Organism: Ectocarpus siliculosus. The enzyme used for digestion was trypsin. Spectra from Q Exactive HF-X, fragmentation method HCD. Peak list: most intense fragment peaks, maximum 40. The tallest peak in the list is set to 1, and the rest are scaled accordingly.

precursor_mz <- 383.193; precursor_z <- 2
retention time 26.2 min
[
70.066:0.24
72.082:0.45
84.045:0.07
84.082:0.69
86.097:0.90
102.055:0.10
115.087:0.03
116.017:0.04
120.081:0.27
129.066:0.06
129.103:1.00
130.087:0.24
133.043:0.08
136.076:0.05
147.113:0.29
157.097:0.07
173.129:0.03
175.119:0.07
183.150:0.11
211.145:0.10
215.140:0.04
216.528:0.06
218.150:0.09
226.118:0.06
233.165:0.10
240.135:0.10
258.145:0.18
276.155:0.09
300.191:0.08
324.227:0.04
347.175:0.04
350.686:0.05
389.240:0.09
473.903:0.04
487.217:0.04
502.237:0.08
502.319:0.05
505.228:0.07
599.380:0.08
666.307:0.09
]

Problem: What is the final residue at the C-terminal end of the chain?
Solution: Lysine [K].

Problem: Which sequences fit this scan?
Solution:
1) VGDFEAK (95%)

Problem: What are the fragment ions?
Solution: 72.08 immonium V | 84.05 immonium E-H2O | 84.08 immonium K-NH3 | 102.06 immonium E | 120.08 immonium F | 129.10 a_2 | 130.09 y_1-NH3 | 147.11 y_1 | 157.10 b_2 | 218.15 y_2 | 666.31 y_6

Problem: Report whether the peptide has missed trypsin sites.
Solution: There are none.

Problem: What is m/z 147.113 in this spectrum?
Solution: At m/z 147.113: y_1, corresponding to the last residue (K), charge 1+.

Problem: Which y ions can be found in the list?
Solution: y1, y2 and y6.